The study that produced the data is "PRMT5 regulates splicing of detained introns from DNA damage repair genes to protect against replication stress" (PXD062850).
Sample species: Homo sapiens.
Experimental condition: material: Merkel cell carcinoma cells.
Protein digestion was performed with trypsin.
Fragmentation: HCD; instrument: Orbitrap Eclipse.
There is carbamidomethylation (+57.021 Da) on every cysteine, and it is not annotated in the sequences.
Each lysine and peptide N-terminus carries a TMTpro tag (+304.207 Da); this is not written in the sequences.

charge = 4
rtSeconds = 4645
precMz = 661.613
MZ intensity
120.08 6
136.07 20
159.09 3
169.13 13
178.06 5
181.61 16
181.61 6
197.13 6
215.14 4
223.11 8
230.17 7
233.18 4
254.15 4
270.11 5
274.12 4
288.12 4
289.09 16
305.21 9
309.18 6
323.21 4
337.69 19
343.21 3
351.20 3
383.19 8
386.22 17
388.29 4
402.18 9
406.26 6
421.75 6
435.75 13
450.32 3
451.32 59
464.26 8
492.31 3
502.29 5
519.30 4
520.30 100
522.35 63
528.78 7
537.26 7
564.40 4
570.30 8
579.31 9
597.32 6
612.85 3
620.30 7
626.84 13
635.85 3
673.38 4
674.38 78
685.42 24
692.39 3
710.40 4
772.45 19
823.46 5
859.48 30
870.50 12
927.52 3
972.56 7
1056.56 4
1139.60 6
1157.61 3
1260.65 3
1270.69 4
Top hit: TNPGPVGETLLCQLSSYAK (99%)
Calculated mass: 2642.4235 Da; Share of listed intensity explained: 73%; Bond coverage: 15 of 18; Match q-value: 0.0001; Source protein: KAT8 regulatory NSL complex subunit 2 (KANSL2, Q9H9L4); Location: 106-124; Taxon: Homo sapiens; Measured neutral mass: 2642.423 Da
Labelled peaks: 451.32 (y1) | 522.35 (y2) | 685.42 (y3) | 343.21 (y3^2+) | 772.45 (y4) | 859.48 (y5) | 972.56 (y6) | 1260.65 (y8) | 406.26 (b1) | 520.30 (b2) | 674.38 (b4) | 870.50 (b6) | 927.52 (b7) | 1056.56 (b8) | 1157.61 (b9) | 1270.69 (b10) | 502.29 (b2-H2O) | 1139.60 (b9-H2O) | 492.31 (a2) | 169.13 (internal-PV-CO) | 197.13 (internal-PV) | 215.14 (internal-TL) | 254.15 (internal-GPV) | 270.11 (internal-GET-H2O) | 274.12 (internal-LC) | 288.12 (internal-GET) | 289.09 (internal-CQ) | 351.20 (internal-PGPV) | 383.19 (internal-PVGE) | 402.18 (internal-LCQ) | 537.26 (internal-PGPVGE) | 597.32 (internal-PVGETL) | 136.07 (imm. Y) | 305.21 (tag ion)